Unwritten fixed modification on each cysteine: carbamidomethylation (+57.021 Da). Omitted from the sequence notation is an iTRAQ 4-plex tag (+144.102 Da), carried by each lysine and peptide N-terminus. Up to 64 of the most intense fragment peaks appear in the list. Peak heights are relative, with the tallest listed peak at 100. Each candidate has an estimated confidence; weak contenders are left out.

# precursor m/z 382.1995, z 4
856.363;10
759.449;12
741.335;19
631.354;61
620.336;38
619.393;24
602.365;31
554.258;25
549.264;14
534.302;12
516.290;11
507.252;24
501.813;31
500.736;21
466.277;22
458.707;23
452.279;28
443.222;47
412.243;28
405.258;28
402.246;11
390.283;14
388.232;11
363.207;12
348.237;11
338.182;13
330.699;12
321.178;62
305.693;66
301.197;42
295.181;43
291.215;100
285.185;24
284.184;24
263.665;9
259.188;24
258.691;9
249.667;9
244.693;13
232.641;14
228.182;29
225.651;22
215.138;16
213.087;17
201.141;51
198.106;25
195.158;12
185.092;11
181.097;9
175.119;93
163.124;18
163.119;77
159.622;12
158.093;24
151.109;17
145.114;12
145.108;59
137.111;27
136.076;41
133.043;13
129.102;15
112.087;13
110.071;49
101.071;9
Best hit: RQPDCDKYR
Est. probability: 99%
Mods: only the fixed ones
Molecular formula: C58[13C]6H104N20[15N]2O19S
Theoretical neutral mass: 1524.7711 Da
Explained intensity: 34%
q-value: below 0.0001
Source protein: Serine protease inhibitor Kazal-type 10 (Spink10, Q8CAC8)
Position in protein: 108-116
Observed mass: 1524.769 Da
Residues the ladder does not order: none
Peak labels: 175.119 is y1, 305.693 is y3 2+, 321.178 is b4 2+, 145.108 is cleaved tag, 443.222 is y5 2+, 136.076 is immonium Y, 412.243 is b2-NH3, 158.093 is y1-NH3, 458.707 is b6 2+, 500.736 is y6 2+, 151.109 is b1 2+, 215.138 is b2 2+, 549.264 is y7 2+, 338.182 is y2, 112.087 is immonium R-NH3, 133.043 is immonium C(cam), 363.207 is y4 2+, 263.665 is b3 2+, 101.071 is immonium Q

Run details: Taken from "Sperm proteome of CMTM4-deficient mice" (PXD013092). Source species: Mus musculus. Recorded for this sample: material: sperm; itraq mix: Cmtm4 knockout and wild type. The proteins underwent trypsin digestion. Mass spectrometer used: Q Exactive.